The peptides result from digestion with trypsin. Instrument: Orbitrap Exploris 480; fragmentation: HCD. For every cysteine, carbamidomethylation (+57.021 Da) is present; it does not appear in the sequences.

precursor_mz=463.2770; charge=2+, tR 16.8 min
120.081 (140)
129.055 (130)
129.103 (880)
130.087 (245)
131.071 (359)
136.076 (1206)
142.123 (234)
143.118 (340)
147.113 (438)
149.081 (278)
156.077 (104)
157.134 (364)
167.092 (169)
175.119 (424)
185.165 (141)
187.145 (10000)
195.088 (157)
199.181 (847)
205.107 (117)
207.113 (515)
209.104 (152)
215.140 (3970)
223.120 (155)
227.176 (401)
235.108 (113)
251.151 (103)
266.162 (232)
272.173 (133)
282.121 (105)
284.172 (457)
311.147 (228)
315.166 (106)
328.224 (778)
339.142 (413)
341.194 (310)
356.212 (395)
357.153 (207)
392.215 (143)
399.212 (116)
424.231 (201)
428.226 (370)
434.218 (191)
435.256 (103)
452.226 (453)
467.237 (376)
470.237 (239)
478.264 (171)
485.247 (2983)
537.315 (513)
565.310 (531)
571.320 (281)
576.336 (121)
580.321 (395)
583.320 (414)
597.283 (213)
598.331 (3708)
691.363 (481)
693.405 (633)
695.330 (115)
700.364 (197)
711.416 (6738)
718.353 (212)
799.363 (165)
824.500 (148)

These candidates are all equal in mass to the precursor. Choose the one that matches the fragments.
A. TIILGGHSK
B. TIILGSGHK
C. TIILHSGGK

Candidate B. Matched b and y ions stand at 9 for A, 11 for B and 8 for C.

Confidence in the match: confident, 99%
Fragment annotation: {"y1": 147.113, "y2": 284.172, "y3": 341.194, "y4": 428.226, "y5": 485.247, "y6": 598.331, "y7": 711.416, "y7++": 356.212, "y8": 824.500, "b2": 215.140, "b3": 328.224, "y1-H2O": 129.103, "y1-NH3": 130.087, "y2-H2O": 266.162, "y5-H2O": 467.237, "y6-H2O": 580.321, "y7-H2O": 693.405, "a2": 187.145, "internal GH-CO": 167.092, "internal GH": 195.088, "internal II-CO": 199.181, "internal II": 227.176, "internal SGH": 282.121, "internal LGSG": 315.166, "internal GSGH": 339.142}